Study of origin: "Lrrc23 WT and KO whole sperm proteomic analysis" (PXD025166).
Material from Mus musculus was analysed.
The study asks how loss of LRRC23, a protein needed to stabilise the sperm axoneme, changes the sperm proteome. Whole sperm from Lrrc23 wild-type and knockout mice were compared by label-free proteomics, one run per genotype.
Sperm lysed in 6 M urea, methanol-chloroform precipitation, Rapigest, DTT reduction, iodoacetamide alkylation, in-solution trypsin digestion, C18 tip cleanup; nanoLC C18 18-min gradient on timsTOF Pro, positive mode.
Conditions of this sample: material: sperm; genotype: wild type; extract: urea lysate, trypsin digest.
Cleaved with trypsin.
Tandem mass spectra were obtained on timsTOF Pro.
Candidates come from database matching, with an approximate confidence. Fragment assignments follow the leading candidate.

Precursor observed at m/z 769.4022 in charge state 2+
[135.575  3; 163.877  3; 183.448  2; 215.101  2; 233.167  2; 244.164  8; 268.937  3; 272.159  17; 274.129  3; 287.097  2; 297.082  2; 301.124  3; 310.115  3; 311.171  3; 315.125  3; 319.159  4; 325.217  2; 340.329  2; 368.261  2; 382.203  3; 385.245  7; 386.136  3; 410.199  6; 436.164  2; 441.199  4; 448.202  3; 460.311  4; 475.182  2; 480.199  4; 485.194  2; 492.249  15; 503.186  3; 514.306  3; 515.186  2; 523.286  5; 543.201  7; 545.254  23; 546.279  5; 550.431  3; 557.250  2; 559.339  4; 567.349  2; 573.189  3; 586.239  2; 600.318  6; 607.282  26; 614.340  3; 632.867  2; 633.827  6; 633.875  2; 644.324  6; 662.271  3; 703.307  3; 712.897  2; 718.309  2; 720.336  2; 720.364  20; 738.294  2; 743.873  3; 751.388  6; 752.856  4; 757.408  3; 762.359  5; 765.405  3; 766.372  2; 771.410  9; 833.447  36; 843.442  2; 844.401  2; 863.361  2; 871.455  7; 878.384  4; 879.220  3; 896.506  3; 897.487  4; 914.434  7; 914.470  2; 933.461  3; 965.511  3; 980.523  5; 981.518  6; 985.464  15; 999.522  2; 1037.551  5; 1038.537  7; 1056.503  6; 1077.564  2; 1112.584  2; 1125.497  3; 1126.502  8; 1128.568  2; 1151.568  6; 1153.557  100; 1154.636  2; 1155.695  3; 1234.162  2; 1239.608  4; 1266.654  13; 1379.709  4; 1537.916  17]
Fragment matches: 600.318: y4 | 914.434: y7 +AQD | 985.464: y8 +A | 1056.503: y9 +A | 1153.557: y10 +P | 1266.654: y11 +L | 633.827: y11 2+ | 1379.709: y12 +I | 272.159: b2 +[+57.0215]-TI | 385.245: b3 +L | 1037.551: b10 | 244.164: a2 | 311.171: int PAAA
Leading candidate: [+57.0215]-TILPAAAQDVYYR
Assignment confidence: highly likely
Other contenders: n/a
Mods: carbamidomethylation on the N-terminus; Elemental formula: C70H108N18O21; Precursor error: -2.5 ppm; Explained intensity: 32%; Backbone bonds with an ion: 8 of 12; Protein match: Dolichyl-diphosphooligosaccharide--protein glycosyltransferase subunit 1 (Rpn1, Q91YQ5); Protein positions: 283-295; Observed mass: 1536.790 Da